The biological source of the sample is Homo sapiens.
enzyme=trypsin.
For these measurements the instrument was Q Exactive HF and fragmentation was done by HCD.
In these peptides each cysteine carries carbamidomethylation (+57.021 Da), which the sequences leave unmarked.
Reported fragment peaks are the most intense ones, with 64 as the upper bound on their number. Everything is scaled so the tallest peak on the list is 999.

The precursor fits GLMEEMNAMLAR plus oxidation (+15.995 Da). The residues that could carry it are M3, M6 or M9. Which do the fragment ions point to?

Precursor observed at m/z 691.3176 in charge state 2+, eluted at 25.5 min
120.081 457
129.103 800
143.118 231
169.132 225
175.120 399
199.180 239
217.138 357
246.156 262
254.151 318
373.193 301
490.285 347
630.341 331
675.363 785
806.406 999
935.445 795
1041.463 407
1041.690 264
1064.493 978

With the modification at M3, the peptide reads GLM[+15.9949]EEMNAMLAR. Localization to M3 is in line with y7 at 806.406, y8 at 935.445 and y9 at 1064.493; localization to M6 is not. Checked against y7 at 806.406, y8 at 935.445 and y9 at 1064.493: M3 fits, no fit for M9.

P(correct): 99%
Fragment matches:
143.118	a2
175.120	y1
246.156	y2
254.151	b3-CH4SO
490.285	y4
675.363	y6
806.406	y7
935.445	y8
1064.493	y9